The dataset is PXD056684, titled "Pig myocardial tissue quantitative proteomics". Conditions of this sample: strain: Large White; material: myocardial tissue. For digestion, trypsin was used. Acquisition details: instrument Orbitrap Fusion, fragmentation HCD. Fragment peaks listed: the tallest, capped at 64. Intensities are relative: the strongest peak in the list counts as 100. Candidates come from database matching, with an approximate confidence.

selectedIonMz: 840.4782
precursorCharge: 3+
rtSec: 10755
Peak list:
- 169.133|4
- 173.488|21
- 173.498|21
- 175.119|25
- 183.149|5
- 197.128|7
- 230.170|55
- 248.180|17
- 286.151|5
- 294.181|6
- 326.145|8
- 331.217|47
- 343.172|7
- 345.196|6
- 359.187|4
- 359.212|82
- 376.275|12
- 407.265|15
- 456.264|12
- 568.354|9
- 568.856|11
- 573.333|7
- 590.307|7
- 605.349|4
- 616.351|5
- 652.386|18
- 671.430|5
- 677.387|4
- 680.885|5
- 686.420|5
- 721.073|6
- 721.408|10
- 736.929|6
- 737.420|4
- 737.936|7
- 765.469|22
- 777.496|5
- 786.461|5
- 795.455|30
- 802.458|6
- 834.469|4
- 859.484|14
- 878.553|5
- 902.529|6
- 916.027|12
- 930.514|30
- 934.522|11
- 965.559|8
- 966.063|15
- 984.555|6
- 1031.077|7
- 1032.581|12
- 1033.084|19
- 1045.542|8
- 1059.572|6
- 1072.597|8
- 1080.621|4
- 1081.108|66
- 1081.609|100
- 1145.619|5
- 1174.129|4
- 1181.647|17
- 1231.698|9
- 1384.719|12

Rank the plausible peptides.
(tmt)-EPPVLITRPLEDQLVMVGQR (prob. 0.99)

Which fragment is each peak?
169.13,int. PV-CO
175.12,y1
197.13,int. PV
230.17,intact tag
286.15,y2-NH3
294.18,int. PPV
331.22,a1
343.17,y3-NH3
359.21,b1
407.27,int. PPVL
456.26,b2
568.35,b8^2
568.86,b8^2 iso1
590.31,y5
652.39,b4
721.07,y19^3
721.41,y19^3 iso1
737.94,b11^2
765.47,b5
795.46,b12^2
802.46,y7
834.47,p-H2O^3
859.48,b13^2
878.55,b6
916.03,b14^2
930.51,y8
934.52,y16^2
965.56,b15^2
966.06,b15^2 iso1
1031.08,b16^2
1032.58,y18^2
1033.08,y18^2 iso1
1045.54,y9
1072.60,y19-NH3^2
1080.62,b17^2
1081.11,y19^2
1081.61,y19^2 iso1
1384.72,y12